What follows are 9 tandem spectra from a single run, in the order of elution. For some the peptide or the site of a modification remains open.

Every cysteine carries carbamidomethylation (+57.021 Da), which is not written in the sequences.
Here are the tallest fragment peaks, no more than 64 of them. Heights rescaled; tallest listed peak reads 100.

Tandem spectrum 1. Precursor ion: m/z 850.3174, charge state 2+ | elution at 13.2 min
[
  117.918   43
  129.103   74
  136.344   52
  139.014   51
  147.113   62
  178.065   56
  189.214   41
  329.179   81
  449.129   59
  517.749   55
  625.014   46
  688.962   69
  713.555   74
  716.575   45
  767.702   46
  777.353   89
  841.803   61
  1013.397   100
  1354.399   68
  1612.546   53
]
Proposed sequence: CCQTHDNCYDQAK
Posterior probability: 0.90
Molecular formula: C65H98N22O26S3; Monoisotopic mass: 1698.6185 Da
Assignments:
129.10	y1-H2O
147.11	y1
329.18	y3-NH3
449.13	b3
841.80	prec-NH3^2
1013.40	y8
1354.40	b10

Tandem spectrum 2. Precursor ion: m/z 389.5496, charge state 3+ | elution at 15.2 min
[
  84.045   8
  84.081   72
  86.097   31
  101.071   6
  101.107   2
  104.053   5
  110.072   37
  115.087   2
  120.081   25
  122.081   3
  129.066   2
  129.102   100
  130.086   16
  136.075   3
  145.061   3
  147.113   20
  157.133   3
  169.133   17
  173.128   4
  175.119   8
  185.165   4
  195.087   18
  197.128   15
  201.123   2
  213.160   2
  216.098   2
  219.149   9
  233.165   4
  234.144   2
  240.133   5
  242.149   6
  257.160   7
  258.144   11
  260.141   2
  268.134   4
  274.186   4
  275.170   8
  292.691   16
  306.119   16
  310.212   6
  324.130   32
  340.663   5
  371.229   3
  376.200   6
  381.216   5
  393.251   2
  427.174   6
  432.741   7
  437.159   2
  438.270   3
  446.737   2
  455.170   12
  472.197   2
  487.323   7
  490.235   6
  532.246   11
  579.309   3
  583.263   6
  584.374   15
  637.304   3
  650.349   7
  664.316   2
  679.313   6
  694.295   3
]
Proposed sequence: HGEMKPVIQK
Posterior probability: 0.99
Molecular formula: C51H87N15O14S; Monoisotopic mass: 1165.6278 Da
Assignments:
84.05	Imm-E-H2O
84.08	Imm-K-NH3
86.10	Imm-L/I
101.07	Imm-Q
101.11	Imm-K
104.05	Imm-M
110.07	Imm-H
129.10	y1-H2O
130.09	y1-NH3
147.11	y1
195.09	b2
257.16	y2-H2O
258.14	y2-NH3
275.17	y2
292.69	y5^2
306.12	b3-H2O
310.21	internal-PVI
324.13	b3
340.66	b6^2
371.23	y3-NH3
427.17	a4
437.16	b4-H2O
438.27	internal-PVIQ
446.74	b8^2
455.17	b4
487.32	y4
583.26	b5
584.37	y5

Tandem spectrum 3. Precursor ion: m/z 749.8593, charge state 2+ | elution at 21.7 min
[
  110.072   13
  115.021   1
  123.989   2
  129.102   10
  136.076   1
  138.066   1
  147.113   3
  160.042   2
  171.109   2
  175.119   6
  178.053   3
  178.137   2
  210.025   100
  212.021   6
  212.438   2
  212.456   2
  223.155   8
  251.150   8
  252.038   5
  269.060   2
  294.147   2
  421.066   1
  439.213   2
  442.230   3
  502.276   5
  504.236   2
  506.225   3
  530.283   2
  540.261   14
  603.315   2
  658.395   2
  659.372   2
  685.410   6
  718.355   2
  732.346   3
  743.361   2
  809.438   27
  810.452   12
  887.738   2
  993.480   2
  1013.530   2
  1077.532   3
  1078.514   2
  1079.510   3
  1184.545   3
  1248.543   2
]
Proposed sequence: HLGSYLQGHPDM[Oxidation]K
Posterior probability: 0.90
Molecular formula: C65H99N19O20S; Monoisotopic mass: 1497.7034 Da
Assignments:
110.07	Imm-H
129.10	y1-H2O
136.08	Imm-Y
147.11	y1
223.16	a2
251.15	b2
294.15	y2
442.23	y4-CH4SO
506.23	y4
540.26	b5-H2O
993.48	b9
1248.54	y11

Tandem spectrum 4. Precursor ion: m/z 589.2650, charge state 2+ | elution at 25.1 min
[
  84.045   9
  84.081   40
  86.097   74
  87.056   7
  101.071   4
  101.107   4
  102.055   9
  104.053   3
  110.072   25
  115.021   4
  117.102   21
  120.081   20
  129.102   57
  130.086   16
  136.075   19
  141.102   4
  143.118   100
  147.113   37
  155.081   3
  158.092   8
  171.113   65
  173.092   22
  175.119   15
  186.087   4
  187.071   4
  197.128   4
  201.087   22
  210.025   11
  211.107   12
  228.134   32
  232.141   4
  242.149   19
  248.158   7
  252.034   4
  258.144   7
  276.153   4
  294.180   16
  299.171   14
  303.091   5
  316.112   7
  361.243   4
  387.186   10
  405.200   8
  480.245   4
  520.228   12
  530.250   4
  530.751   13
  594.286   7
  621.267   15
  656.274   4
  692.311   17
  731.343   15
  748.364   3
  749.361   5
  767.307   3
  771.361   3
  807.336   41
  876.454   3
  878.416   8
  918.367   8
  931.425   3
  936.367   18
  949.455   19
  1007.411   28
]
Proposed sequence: GLAEDATDEEK
Posterior probability: 0.99
Molecular formula: C47H76N12O23; Monoisotopic mass: 1176.5146 Da
Assignments:
84.05	Imm-E-H2O
84.08	Imm-K-NH3
86.10	Imm-L/I
101.11	Imm-K
102.06	Imm-E
129.10	y1-H2O
130.09	y1-NH3
143.12	a2
147.11	y1
155.08	internal-AT-H2O
171.11	b2
173.09	internal-AT
187.07	internal-DA
201.09	internal-AE
242.15	b3
258.14	y2-H2O
276.15	y2
316.11	internal-AED
387.19	y3-H2O
405.20	y3
520.23	y4
621.27	y5
692.31	y6
807.34	y7
918.37	y8-H2O
936.37	y8
1007.41	y9

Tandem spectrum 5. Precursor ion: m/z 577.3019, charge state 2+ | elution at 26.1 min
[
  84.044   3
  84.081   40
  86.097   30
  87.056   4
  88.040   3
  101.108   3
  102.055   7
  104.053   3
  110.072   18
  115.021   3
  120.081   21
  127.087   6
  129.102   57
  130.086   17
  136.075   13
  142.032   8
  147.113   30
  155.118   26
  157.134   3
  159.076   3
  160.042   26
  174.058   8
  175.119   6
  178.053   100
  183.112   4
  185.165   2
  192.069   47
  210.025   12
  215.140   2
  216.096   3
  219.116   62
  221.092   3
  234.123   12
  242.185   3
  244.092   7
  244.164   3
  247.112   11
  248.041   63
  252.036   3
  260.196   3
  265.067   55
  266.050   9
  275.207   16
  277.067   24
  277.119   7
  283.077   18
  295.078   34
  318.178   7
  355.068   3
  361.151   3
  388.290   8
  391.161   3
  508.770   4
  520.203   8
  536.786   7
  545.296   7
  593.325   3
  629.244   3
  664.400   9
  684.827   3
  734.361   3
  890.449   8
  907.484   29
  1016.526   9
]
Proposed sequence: M[Oxidation]VNEFEIKK
Posterior probability: 0.99
Molecular formula: C51H84N12O16S; Monoisotopic mass: 1152.5849 Da
Assignments:
84.04	Imm-E-H2O
84.08	Imm-K-NH3
86.10	Imm-L/I
87.06	Imm-N
101.11	Imm-K
102.06	Imm-E
104.05	Imm-M
120.08	Imm-F
129.10	y1-H2O
130.09	y1-NH3
147.11	y1
183.11	b2-CH4SO
219.12	a2
247.11	b2
275.21	y2
361.15	b3
388.29	y3
391.16	internal-NEF
520.20	internal-NEFE
545.30	prec-CH4SO^2
664.40	y5
890.45	y7-NH3
907.48	y7

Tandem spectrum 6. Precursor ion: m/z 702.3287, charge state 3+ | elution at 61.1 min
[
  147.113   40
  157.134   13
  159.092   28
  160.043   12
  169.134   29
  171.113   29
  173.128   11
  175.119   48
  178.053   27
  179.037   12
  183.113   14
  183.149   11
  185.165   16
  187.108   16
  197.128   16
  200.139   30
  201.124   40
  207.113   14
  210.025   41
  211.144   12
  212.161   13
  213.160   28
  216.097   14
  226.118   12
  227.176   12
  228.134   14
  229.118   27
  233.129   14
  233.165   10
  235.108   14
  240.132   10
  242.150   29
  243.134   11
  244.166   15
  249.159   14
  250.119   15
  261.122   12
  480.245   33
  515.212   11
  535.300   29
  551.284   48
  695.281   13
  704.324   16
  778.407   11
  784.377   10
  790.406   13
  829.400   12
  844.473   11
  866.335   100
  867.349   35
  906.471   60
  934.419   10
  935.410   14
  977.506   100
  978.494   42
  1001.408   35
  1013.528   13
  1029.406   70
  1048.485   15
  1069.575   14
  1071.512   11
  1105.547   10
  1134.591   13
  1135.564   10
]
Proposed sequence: RYDMEGNYVAGANIAGFEK
Posterior probability: 0.99
Molecular formula: C92H137N25O30S; Monoisotopic mass: 2103.9684 Da
Assignments:
147.11	y1
228.13	internal-VAG
242.15	internal-IAG
480.25	y4
515.21	b8^2
551.28	y5
695.28	b5
778.41	y7
866.34	b7
906.47	y9
977.51	y10
1001.41	a8
1029.41	b8

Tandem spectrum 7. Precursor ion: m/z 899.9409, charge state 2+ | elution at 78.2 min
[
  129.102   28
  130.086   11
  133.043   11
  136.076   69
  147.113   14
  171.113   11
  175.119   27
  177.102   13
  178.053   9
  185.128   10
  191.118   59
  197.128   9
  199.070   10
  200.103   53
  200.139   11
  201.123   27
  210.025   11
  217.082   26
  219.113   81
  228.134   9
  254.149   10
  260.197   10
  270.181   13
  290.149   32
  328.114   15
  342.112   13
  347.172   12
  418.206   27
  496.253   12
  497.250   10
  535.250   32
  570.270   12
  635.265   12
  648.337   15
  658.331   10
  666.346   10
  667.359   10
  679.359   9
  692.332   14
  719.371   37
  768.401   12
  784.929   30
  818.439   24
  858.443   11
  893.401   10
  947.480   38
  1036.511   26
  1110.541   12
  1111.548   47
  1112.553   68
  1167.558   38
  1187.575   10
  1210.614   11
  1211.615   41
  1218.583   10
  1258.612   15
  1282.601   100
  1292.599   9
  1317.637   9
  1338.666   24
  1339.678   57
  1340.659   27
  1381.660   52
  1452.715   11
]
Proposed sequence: AFAQVDGYEVALCDIK
Posterior probability: 0.99
Molecular formula: C80H123N19O26S; Monoisotopic mass: 1797.8607 Da
Assignments:
129.10	y1-H2O
130.09	y1-NH3
133.04	Imm-C(cam)
136.08	Imm-Y
147.11	y1
171.11	internal-VA
185.13	internal-AL
191.12	a2
200.10	internal-AQ
200.14	internal-QV-CO
219.11	b2
228.13	internal-QV
260.20	y2
290.15	b3
347.17	internal-FAQ
418.21	b4
535.25	y4
648.34	y5
719.37	y6
818.44	y7
947.48	y8
1110.54	y9
1167.56	y10
1282.60	y11
1381.66	y12

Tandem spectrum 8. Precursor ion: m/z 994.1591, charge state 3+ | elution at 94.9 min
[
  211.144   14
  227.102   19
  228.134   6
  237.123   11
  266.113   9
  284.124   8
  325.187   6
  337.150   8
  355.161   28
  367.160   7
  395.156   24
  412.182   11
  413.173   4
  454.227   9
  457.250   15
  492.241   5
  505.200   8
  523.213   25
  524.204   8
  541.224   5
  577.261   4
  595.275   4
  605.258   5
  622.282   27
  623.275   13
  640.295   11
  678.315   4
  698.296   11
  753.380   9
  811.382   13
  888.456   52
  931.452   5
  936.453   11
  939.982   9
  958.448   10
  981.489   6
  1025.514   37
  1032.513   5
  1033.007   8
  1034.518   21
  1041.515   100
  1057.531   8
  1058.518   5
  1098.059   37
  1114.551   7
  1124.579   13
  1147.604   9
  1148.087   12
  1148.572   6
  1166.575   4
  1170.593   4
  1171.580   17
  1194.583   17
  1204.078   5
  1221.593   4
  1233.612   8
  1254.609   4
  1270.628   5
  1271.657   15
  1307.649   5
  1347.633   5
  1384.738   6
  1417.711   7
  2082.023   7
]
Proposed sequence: TYPIVSGIM[Oxidation]TTVHAYTGDQMILDGPQR
Posterior probability: 0.45
Could also be: TYPIVSGIMTTVHAYTGDQM[Oxidation]ILDGPQR (0.15)
Assignments (top candidate):
237.12	a2
457.25	y4
1057.53	y9
1148.57	b21^2
1204.08	y22^2

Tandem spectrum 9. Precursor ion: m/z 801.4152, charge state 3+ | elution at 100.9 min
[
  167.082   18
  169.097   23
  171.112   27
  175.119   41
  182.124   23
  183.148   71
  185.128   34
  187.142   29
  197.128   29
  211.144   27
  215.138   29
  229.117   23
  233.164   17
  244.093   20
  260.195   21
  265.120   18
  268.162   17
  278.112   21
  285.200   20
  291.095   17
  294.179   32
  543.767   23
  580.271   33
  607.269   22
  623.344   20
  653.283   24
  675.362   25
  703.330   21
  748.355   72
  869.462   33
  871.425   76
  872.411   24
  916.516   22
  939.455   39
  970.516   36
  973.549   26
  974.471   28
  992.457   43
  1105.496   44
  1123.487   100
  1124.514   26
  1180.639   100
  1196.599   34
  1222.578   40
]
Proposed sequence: EGVETHPEIMVPLTGILYEFK
Posterior probability: 0.90
Molecular formula: C111H172N24O33S; Monoisotopic mass: 2401.2239 Da
Assignments:
294.18	y2
653.28	b6
869.46	y7
970.52	y8
974.47	b9-H2O
992.46	b9
1105.50	b10-H2O
1123.49	b10
1180.64	y10
1222.58	b11

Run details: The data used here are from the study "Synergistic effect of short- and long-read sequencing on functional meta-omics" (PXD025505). Conditions of this sample: organism: human gut metagenome; material: feces; clinical group: healthy; extract: protein fraction from sequential DNA/RNA/protein extraction, in-gel tryptic digest. For digestion, trypsin was used. For these measurements the instrument was Q Exactive HF.